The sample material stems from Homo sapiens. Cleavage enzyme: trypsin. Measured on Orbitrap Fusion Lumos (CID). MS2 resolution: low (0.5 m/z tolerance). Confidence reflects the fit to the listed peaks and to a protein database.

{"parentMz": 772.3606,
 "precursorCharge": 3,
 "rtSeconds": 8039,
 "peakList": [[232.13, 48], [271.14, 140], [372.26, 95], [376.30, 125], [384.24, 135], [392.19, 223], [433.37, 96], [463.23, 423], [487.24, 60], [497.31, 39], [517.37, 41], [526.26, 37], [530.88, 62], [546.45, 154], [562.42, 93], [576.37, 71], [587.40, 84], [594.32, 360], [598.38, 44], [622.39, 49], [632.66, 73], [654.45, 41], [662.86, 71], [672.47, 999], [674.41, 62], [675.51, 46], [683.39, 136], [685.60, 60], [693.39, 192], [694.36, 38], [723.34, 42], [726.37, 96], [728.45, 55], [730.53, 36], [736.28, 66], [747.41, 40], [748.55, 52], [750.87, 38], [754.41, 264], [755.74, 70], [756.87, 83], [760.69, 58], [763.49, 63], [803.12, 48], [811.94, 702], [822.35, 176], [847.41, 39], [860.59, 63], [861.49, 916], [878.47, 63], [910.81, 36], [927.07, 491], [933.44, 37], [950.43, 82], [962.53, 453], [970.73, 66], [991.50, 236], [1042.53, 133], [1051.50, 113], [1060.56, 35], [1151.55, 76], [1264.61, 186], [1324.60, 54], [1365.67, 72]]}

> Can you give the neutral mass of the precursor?
The expression (m/z − 1.00728) × 3 evaluates to 2314.060 Da.

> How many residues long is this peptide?
19 residues.

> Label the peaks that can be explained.
232.13: y2
392.19: y3
463.23: y4
517.37: b3
526.26: y9(2+)
546.45: a4
594.32: y5
662.86: y11(2+)
674.41: b11-H2O(2+)
683.39: b11(2+)
693.39: y6
694.36: y6+i
747.41: b12(2+)
811.94: b13(2+)
822.35: y7
861.49: b14(2+)
878.47: b7
927.07: b15(2+)
933.44: y8-NH3
950.43: y8
962.53: b16(2+)
991.50: b8
1042.53: b17(2+)
1051.50: y9
1151.55: b9
1264.61: b10
1324.60: y11
1365.67: b11

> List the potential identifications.
(tmt)-VGMGC(cam)GSIC(cam)ITQEVMAC(cam)GR (confidence 0.99)

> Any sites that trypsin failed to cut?
No.

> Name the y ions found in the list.
y2, y3, y4, y5, y6, y7, y8, y9 and y11.